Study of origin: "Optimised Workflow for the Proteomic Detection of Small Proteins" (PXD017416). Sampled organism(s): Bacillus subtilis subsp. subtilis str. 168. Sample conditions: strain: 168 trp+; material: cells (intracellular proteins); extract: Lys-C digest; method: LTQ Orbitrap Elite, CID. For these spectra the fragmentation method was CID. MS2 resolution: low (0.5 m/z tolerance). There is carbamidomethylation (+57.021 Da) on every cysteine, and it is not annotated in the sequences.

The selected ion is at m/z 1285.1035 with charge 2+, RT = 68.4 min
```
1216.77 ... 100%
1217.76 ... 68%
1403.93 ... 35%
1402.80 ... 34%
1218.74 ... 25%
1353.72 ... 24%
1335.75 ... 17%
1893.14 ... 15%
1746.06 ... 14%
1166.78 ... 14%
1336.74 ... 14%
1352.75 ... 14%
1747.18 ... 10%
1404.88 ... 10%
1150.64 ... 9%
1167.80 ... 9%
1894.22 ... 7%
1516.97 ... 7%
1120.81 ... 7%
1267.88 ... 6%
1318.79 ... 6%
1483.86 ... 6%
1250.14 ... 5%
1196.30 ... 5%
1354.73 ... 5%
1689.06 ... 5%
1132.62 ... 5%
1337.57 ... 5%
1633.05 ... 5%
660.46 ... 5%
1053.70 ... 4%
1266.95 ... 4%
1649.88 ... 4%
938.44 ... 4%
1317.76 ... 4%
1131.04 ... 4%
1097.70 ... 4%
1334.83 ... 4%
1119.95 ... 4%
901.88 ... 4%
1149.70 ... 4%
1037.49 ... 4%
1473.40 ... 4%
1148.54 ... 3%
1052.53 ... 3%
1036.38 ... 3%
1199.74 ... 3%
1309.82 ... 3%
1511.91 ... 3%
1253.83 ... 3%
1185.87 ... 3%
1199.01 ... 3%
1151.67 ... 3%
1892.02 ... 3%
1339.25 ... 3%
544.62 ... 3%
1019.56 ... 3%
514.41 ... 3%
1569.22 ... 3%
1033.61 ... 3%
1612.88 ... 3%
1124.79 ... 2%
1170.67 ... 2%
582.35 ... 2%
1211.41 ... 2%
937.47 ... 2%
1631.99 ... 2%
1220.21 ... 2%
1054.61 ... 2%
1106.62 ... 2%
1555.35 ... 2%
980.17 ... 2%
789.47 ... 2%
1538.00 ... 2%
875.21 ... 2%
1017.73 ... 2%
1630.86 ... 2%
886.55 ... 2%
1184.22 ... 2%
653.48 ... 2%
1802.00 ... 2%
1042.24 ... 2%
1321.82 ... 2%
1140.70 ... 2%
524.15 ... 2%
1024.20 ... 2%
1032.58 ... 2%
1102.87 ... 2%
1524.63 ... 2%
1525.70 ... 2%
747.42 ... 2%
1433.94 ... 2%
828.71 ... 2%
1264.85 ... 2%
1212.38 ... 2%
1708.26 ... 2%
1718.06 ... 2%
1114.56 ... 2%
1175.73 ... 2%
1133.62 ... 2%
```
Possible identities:
#1 DGQNVYFNDIWPSMDEIN(+0.98)ALVK, weak, 55%
#2 DGQNVYFN(+0.98)DIWPSMDEINALVK, very weak, 10%
The site of the modification is ambiguous.
Peak identities, taking the likeliest candidate: [(514.41, "b5"), (660.46, "b6-NH3"), (1033.61, "y9"), (1053.70, "b9"), (1054.61, "b9 iso1"), (1120.81, "y10"), (1149.70, "b10-NH3"), (1166.78, "b10"), (1167.80, "b10 iso1"), (1217.76, "y11"), (1218.74, "y11 iso1"), (1334.83, "b11-H2O"), (1335.75, "b11-NH3"), (1336.74, "b11-NH3 iso1"), (1352.75, "b11"), (1403.93, "y12"), (1404.88, "y12 iso1"), (1516.97, "y13"), (1631.99, "y14"), (1649.88, "b14-H2O"), (1746.06, "y15"), (1747.18, "y15 iso1"), (1893.14, "y16"), (1894.22, "y16 iso1")]